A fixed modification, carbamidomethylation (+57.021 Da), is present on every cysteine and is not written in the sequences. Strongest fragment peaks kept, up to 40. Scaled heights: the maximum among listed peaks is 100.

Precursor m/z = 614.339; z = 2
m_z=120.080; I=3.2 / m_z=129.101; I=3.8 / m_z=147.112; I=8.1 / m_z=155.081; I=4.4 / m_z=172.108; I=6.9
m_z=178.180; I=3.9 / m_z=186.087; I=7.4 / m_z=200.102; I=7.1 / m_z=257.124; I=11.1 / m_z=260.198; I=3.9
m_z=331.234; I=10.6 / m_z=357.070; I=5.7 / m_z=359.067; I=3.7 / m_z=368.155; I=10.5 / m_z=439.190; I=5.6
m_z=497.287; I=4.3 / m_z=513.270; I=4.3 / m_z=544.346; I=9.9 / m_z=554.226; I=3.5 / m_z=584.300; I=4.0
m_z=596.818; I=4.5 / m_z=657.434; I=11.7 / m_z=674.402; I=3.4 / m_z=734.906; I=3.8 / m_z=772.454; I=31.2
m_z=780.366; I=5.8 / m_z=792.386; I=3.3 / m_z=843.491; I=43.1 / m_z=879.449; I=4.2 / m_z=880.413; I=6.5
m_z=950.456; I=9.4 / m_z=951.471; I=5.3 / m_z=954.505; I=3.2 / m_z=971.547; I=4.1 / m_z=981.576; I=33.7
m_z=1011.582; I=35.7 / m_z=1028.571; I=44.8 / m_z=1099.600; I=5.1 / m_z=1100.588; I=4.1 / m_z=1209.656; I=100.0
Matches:
#1 QAGQADINVAIK (0.99)
Mods: none
Chemical formula: C52H90N16O18
Monoisotopic mass: 1226.6619 Da
Share of listed intensity explained: 52%
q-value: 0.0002
Protein match: Filamin-A (cher, Q9VEN1)
Residues: 1155-1166
Measured neutral mass: 1226.663 Da
Annotated peaks: y1-H2O (129.101) | y1 (147.112) | a2 (172.108) | int(GQ) (186.087) | b2 (200.102) | b3 (257.124) | y2 (260.198) | y3 (331.234) | b4-NH3 (368.155) | b5-NH3 (439.190) | y5 (544.346) | b6-NH3 (554.226) | y6 (657.434) | y7 (772.454) | b8-H2O (780.366) | y8 (843.491) | b9-NH3 (880.413) | b10-H2O (950.456) | y9 (971.547) | y10 (1028.571) | y11 (1099.600)

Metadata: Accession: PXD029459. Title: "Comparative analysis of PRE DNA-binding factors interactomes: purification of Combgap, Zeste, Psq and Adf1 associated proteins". Sample origin: Drosophila melanogaster. The sample: strain: S2 cells; material: nuclear extract; extract: immunoprecipitation eluate. Peptides were produced with trypsin as the protease. Instrument of acquisition: Orbitrap Fusion Lumos.